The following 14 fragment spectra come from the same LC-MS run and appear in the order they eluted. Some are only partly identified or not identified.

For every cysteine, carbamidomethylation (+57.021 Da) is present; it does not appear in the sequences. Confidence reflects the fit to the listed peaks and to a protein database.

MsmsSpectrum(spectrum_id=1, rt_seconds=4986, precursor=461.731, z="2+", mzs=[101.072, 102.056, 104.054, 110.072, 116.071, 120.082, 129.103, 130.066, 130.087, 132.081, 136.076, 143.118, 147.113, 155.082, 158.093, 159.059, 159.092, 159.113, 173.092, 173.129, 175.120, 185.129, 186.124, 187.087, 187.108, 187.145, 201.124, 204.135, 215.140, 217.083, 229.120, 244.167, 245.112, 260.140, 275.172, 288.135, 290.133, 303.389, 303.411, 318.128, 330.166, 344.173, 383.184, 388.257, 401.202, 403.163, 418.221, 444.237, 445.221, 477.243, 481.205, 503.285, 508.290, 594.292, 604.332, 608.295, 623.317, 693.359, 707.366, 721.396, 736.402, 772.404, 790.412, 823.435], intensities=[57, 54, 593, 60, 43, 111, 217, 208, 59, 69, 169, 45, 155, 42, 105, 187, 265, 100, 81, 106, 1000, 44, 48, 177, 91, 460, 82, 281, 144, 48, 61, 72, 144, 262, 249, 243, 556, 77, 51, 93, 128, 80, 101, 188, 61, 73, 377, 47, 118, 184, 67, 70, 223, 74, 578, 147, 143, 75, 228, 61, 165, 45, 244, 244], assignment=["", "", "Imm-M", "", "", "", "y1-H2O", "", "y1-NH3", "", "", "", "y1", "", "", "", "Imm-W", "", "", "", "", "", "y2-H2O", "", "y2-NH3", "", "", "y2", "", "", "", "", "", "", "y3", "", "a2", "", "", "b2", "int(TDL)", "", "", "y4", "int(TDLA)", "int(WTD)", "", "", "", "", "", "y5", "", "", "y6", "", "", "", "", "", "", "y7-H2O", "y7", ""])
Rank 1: MWTDLAGK isolated at M+1
How sure: confident
Alternative assignments: n/a
Calculated mass: 920.4426 Da | Share of listed intensity explained: 38% | Bond coverage: 7 of 7 | Measured neutral mass: 921.447 Da (M+1 peak) | Order not fixed by the main ion series: none

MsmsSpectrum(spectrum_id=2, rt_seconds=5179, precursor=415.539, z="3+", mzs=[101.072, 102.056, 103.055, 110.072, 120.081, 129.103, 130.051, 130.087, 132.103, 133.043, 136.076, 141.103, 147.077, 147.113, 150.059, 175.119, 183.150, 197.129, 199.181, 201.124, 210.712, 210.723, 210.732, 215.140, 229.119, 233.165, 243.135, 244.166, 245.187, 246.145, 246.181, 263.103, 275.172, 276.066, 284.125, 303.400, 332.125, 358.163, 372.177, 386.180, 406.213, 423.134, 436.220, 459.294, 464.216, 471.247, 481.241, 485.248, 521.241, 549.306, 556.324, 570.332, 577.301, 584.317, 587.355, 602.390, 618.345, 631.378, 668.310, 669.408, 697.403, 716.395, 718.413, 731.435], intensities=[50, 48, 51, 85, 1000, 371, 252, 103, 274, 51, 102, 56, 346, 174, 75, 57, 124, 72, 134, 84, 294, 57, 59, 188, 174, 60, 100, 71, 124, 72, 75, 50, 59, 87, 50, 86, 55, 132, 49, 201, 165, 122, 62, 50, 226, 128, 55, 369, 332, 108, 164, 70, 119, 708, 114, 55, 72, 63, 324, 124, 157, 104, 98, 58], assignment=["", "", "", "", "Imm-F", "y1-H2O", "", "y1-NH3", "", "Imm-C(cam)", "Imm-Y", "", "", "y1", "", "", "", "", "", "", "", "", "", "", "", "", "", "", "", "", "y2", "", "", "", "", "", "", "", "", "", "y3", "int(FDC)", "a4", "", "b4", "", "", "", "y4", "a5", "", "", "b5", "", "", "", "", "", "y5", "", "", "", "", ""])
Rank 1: KYN(+0.98)GIFDCVK
How sure: probable
Alternative assignments: n/a
Calculated mass: 1243.5907 Da | Share of listed intensity explained: 35% | Bond coverage: 6 of 9 | Measured neutral mass: 1243.595 Da | Order not fixed by the main ion series: K1-G4

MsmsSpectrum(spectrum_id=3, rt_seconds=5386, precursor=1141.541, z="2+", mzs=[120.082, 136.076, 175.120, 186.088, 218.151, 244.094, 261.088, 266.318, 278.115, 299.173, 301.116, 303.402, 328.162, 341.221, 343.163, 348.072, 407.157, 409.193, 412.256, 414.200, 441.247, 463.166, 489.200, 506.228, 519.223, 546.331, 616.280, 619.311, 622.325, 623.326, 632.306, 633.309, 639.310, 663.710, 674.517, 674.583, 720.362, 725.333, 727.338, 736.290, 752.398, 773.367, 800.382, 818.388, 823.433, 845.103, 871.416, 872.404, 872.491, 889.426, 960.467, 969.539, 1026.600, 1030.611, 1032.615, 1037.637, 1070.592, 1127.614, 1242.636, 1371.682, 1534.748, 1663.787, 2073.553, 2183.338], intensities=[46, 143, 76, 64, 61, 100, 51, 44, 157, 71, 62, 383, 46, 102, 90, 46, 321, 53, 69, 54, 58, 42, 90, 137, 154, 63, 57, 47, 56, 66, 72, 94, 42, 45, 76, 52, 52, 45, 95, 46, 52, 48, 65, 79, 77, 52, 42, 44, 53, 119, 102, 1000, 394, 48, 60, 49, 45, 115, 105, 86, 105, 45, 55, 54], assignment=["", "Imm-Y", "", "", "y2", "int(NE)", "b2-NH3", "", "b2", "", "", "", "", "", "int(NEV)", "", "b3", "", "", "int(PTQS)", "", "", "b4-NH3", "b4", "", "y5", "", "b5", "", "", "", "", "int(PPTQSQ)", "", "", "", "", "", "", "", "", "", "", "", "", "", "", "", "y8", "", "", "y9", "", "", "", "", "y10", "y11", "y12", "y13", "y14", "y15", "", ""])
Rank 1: YNEVIEYEDGTPPTQSQLAK
How sure: probable
Alternative assignments: n/a
Calculated mass: 2281.0750 Da | Share of listed intensity explained: 46% | Bond coverage: 13 of 19 | Measured neutral mass: 2281.067 Da | Termini: one end was not made by the enzyme | Order not fixed by the main ion series: Y1-N2, P13-Q15, S16-L18, A19-K20

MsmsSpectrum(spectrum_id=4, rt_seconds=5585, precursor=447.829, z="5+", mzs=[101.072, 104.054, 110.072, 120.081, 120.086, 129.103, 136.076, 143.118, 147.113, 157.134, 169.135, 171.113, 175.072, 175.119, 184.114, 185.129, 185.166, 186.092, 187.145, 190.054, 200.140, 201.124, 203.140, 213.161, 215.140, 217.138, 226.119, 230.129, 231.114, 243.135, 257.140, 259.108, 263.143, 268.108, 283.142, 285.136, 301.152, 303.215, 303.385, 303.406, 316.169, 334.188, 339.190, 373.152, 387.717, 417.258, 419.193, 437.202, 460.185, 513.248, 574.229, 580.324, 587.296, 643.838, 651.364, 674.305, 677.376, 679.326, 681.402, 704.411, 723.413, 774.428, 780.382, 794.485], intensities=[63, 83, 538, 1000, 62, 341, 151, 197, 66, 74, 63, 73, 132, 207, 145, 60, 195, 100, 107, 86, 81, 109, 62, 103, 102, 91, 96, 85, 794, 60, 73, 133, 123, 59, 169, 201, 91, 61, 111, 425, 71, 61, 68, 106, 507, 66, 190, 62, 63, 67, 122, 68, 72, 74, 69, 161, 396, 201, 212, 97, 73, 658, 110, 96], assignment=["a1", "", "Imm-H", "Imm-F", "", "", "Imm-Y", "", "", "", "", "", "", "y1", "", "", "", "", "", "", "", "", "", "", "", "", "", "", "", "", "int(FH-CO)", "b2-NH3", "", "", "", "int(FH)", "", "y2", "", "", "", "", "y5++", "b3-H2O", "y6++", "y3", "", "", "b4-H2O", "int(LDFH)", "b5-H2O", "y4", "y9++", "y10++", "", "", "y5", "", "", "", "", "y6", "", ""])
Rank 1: QFDSNIDKLDFHPPYNKR isolated at M+1
How sure: probable
Alternative assignments: n/a
Calculated mass: 2233.0916 Da | Share of listed intensity explained: 45% | Bond coverage: 8 of 17 | Measured neutral mass: 2234.109 Da (M+1 peak) | Order not fixed by the main ion series: Q1-K8, D10-H12

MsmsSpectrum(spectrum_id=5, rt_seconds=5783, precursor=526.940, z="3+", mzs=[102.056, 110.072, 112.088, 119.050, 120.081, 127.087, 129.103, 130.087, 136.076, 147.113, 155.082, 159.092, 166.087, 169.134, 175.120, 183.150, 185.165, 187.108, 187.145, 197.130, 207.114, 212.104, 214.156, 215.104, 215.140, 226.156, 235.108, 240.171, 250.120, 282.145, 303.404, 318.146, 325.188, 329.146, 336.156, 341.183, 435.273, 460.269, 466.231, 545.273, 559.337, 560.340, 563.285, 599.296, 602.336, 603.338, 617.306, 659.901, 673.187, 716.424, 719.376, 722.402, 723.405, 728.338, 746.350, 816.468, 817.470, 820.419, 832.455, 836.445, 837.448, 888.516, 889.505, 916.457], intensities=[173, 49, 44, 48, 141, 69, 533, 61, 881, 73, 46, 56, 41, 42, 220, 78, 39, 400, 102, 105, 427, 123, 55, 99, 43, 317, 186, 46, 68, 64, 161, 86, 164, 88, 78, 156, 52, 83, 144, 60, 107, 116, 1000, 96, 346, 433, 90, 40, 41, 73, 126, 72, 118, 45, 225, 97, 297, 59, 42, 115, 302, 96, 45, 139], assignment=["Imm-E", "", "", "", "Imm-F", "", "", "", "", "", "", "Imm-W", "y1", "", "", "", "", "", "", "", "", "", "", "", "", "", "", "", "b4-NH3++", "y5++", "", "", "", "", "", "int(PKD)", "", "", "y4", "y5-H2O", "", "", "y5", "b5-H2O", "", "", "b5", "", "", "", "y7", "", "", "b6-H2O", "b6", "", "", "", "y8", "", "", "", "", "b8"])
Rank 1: KWSNTELGVPKDGF isolated at M+1
How sure: confident
Alternative assignments: n/a
Calculated mass: 1576.7886 Da | Share of listed intensity explained: 27% | Bond coverage: 7 of 13 | Measured neutral mass: 1577.798 Da (M+1 peak) | Order not fixed by the main ion series: K1-T5, K11-G13

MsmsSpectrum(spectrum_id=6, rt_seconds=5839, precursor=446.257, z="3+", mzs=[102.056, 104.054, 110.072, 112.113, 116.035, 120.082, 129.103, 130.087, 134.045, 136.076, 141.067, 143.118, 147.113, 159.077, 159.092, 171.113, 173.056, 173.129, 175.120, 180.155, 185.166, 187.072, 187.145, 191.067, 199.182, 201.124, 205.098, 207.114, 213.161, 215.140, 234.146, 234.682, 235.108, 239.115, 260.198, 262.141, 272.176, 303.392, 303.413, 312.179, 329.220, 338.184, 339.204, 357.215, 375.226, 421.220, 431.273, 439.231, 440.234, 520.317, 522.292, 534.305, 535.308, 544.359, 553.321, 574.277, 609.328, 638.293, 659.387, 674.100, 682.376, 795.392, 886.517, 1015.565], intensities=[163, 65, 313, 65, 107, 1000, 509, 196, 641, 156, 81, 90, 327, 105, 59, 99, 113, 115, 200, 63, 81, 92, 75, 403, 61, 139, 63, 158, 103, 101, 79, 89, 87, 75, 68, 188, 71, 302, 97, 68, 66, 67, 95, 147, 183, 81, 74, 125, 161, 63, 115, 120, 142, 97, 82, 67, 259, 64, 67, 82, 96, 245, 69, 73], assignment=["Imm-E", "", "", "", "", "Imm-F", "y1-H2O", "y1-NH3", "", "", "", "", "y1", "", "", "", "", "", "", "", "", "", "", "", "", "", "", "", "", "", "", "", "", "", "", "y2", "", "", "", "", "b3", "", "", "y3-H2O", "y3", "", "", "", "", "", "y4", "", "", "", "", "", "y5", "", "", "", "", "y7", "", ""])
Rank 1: LKSLVGESFLDK isolated at M+1
How sure: confident
Alternative assignments: n/a
Calculated mass: 1334.7446 Da | Share of listed intensity explained: 36% | Bond coverage: 7 of 11 | Measured neutral mass: 1335.749 Da (M+1 peak) | Order not fixed by the main ion series: L1-S3, L4-V5, G6-E7

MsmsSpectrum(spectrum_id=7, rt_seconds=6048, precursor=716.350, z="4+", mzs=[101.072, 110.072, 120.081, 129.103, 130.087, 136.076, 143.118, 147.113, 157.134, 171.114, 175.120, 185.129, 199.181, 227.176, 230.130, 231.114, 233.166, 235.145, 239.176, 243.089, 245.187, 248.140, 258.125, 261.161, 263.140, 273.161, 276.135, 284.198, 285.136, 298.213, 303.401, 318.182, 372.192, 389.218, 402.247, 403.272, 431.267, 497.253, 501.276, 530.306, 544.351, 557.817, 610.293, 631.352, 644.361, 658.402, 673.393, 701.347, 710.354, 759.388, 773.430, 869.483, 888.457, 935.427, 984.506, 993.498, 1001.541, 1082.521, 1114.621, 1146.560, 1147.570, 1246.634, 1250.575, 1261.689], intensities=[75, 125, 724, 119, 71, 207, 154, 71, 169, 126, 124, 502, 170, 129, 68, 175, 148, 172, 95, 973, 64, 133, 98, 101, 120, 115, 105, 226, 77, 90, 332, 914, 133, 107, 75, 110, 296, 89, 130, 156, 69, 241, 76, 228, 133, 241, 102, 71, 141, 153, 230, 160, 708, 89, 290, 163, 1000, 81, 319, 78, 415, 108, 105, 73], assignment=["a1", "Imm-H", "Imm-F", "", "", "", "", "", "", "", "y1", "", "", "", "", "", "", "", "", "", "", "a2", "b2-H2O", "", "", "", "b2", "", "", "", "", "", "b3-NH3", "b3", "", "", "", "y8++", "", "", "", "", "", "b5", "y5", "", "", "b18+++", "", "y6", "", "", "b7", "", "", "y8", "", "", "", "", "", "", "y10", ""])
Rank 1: QFLLEQEQEGHTVAPCPHDLVCPR isolated at M+2
How sure: probable
Alternative assignments: n/a
Calculated mass: 2859.3432 Da | Share of listed intensity explained: 25% | Bond coverage: 9 of 23 | Measured neutral mass: 2861.371 Da (M+2 peak) | Order not fixed by the main ion series: Q1-F2, L4-E5, Q6-E7, Q8-A14, P15-C16, P17-H18, L20-P23

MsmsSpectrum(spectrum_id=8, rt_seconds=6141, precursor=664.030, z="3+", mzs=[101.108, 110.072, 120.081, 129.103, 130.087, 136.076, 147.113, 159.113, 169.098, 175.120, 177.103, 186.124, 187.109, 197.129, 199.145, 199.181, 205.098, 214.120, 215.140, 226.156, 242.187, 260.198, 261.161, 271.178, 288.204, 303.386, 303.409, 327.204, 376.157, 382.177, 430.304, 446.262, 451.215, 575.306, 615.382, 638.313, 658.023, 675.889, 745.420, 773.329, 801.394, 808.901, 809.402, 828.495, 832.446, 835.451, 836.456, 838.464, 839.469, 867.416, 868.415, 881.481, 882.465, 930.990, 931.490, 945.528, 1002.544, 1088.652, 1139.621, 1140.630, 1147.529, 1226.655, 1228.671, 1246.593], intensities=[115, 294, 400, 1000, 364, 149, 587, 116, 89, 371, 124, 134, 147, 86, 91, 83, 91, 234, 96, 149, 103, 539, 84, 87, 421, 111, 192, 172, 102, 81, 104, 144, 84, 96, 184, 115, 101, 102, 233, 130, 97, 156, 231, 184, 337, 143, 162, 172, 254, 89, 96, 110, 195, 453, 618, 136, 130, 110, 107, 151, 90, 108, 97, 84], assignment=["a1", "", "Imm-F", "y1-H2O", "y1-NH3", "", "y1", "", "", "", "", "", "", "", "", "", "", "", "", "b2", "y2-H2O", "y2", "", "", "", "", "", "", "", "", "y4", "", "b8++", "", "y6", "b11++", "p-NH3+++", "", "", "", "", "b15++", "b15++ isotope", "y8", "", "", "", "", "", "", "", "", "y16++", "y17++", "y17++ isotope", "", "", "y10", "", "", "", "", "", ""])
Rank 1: KPGMTRDDLFNVNAGIIK isolated at M+1
How sure: confident
Alternative assignments: n/a
Calculated mass: 1988.0513 Da | Share of listed intensity explained: 47% | Bond coverage: 10 of 17 | Measured neutral mass: 1989.068 Da (M+1 peak) | Order not fixed by the main ion series: G3-D8, L9-F10, N13-A14

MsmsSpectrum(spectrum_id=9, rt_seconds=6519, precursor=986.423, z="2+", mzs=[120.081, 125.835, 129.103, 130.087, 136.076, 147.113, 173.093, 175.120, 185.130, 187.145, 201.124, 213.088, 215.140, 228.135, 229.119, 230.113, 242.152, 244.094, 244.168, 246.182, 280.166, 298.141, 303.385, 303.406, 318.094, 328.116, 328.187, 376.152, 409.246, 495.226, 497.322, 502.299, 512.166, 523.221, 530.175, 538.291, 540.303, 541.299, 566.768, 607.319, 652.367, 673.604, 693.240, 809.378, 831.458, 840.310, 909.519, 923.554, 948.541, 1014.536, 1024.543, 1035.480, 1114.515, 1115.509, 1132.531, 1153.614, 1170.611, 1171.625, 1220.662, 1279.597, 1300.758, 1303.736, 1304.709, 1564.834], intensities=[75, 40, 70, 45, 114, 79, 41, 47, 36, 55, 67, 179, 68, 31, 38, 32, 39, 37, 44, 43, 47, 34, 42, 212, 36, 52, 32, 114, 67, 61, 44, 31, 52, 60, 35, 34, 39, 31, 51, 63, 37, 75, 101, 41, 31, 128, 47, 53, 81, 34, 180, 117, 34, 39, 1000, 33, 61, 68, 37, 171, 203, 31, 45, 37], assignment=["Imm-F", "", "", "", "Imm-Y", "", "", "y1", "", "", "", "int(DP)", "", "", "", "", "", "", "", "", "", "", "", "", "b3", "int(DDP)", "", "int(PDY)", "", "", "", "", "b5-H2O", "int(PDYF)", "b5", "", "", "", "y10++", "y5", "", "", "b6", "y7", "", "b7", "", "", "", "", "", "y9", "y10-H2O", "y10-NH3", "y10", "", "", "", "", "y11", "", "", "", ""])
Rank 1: SDDPDYFPPESDEFGVR
How sure: confident
Alternative assignments: n/a
Calculated mass: 1970.8170 Da | Share of listed intensity explained: 50% | Bond coverage: 8 of 16 | Measured neutral mass: 1970.831 Da | Termini: one end was not made by the enzyme | Order not fixed by the main ion series: S1-D3, P4-D5, P9-E10, S11-D12, E13-V16

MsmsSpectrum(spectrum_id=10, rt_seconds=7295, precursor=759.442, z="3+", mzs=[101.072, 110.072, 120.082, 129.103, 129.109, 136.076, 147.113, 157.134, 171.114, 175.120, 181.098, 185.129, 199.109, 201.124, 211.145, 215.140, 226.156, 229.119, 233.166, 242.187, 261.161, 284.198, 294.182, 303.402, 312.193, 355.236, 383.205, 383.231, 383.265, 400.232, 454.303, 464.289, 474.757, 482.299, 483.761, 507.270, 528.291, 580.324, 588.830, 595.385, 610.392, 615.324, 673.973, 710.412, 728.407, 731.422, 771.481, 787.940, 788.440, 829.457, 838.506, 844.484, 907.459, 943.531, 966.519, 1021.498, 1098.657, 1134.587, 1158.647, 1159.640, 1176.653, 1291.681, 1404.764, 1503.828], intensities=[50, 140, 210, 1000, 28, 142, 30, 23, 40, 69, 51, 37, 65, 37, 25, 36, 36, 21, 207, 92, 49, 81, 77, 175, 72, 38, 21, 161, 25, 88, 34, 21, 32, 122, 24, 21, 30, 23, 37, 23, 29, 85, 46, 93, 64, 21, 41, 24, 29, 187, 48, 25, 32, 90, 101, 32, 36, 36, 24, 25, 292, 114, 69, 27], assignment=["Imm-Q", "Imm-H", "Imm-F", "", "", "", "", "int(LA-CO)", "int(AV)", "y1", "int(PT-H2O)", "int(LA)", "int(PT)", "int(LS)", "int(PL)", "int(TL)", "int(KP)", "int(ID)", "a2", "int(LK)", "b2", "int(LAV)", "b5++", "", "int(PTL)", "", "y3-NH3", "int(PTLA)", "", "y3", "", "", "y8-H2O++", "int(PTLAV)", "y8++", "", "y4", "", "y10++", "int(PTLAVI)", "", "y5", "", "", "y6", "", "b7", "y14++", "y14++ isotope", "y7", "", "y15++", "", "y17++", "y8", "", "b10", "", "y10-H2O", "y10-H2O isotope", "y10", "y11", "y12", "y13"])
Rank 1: FLKPTLAVIDPLHTLSQPQR isolated at M+2
How sure: confident
Alternative assignments: n/a
Calculated mass: 2273.2896 Da | Share of listed intensity explained: 63% | Bond coverage: 15 of 19 | Measured neutral mass: 2275.304 Da (M+2 peak) | Order not fixed by the main ion series: F1-L2, P4-T5, P11-L12, P18-Q19

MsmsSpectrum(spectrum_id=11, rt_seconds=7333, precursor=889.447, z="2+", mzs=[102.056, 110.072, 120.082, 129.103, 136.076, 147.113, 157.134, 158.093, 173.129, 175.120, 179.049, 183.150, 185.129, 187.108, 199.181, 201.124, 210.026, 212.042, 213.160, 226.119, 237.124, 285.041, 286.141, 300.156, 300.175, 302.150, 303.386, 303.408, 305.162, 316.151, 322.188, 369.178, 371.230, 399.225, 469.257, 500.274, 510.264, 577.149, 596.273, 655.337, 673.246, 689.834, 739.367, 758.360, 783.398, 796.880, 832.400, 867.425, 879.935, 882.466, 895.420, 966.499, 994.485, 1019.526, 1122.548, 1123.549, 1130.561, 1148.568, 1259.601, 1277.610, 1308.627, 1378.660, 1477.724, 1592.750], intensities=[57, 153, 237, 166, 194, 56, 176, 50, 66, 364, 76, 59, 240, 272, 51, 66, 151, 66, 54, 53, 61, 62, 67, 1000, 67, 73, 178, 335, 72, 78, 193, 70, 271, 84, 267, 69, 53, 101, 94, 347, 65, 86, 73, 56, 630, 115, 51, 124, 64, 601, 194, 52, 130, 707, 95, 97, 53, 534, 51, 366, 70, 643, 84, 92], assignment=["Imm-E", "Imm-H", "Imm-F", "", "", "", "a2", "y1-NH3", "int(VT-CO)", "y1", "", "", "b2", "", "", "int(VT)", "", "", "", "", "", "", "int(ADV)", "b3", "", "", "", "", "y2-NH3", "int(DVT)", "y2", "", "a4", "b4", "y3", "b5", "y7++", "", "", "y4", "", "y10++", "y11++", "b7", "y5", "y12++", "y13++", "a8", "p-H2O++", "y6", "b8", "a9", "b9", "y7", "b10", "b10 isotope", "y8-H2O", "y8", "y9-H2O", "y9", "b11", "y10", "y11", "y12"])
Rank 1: LADVTEEHVQWFFR isolated at M+1
How sure: confident
Alternative assignments: n/a
Calculated mass: 1775.8631 Da | Share of listed intensity explained: 79% | Bond coverage: 13 of 13 | Measured neutral mass: 1776.879 Da (M+1 peak) | Order not fixed by the main ion series: none

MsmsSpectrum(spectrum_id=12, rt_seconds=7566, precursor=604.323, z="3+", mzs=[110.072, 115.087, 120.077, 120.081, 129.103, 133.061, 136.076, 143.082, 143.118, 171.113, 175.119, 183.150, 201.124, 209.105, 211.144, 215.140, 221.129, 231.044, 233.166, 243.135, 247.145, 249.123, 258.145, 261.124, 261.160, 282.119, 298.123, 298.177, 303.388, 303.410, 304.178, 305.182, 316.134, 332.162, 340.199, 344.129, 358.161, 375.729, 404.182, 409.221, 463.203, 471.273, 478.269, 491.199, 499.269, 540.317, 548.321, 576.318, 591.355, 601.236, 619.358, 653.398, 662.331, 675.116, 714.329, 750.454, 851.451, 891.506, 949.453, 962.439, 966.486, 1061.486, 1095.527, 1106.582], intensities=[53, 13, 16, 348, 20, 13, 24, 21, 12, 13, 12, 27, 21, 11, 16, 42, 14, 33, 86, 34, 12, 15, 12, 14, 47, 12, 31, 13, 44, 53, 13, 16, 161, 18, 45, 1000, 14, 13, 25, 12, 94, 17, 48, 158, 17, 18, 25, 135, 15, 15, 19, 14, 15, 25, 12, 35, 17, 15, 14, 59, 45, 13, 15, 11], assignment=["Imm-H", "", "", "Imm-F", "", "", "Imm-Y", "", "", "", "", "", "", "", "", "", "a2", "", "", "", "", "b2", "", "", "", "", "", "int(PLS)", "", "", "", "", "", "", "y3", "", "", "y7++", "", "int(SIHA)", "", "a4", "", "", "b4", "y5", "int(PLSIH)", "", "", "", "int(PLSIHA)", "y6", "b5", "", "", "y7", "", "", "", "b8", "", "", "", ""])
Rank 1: FTLHYNADVPLSIHAL
How sure: probable
Alternative assignments: n/a
Calculated mass: 1809.9414 Da | Share of listed intensity explained: 23% | Bond coverage: 8 of 15 | Measured neutral mass: 1809.947 Da | Termini: one end was not made by the enzyme | Order not fixed by the main ion series: F1-T2, L3-H4, N6-D8, S12-I13, H14-L16

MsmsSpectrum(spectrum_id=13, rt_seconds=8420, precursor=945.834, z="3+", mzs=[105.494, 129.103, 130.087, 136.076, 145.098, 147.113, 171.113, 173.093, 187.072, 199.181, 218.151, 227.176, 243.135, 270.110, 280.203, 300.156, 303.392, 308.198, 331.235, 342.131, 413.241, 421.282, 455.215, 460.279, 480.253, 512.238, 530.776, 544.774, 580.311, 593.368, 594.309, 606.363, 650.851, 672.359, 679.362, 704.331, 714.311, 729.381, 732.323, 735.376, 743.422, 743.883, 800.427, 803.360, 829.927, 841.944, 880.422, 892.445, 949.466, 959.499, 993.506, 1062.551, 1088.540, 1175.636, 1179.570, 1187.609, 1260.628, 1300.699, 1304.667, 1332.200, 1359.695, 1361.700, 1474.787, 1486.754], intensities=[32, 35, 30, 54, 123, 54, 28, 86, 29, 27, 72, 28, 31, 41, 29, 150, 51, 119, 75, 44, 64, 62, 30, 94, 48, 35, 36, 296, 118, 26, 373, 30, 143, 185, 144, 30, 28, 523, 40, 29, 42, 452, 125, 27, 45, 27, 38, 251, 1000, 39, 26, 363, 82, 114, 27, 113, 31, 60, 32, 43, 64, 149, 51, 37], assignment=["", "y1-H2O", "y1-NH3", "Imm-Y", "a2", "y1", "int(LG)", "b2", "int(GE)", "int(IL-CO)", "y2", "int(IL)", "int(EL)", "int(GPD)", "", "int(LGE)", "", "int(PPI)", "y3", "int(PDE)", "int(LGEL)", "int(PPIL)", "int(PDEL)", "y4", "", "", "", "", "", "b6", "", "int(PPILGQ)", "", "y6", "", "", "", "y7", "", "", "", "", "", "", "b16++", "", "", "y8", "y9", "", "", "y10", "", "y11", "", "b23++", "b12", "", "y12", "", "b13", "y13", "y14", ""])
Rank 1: TAPPILGQHTDEVLGELLGYGPDELAK isolated at M+2
How sure: confident
Alternative assignments: n/a
Calculated mass: 2832.4545 Da | Share of listed intensity explained: 63% | Bond coverage: 16 of 26 | Measured neutral mass: 2834.480 Da (M+2 peak) | Order not fixed by the main ion series: T1-A2, P3-L6, G7-E12, P22-D23

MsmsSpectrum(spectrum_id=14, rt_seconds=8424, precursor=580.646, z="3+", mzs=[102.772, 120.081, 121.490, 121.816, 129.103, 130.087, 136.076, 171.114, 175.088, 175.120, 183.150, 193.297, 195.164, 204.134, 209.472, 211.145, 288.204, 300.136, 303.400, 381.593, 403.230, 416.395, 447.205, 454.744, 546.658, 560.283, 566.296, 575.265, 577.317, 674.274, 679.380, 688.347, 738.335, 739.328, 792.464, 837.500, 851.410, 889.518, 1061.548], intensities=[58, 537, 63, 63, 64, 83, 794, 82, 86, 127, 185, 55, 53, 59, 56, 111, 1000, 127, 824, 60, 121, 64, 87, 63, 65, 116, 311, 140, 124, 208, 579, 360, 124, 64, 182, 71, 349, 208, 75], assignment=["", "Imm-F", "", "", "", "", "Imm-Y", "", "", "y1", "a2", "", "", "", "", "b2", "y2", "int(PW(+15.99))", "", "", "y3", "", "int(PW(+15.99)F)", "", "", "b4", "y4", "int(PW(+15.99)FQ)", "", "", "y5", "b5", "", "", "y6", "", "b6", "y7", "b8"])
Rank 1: IPW(+15.99)FQYPIIYDIR
How sure: likely
Alternative assignments: n/a
Measured neutral mass: 1738.916 Da

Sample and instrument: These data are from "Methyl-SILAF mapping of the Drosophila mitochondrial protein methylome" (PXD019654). The sample comes from Drosophila melanogaster. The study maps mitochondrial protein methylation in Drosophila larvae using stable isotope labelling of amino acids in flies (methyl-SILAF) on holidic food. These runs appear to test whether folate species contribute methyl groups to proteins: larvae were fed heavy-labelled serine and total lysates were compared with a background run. The digesting enzyme was trypsin. MS/MS fragmentation: HCD.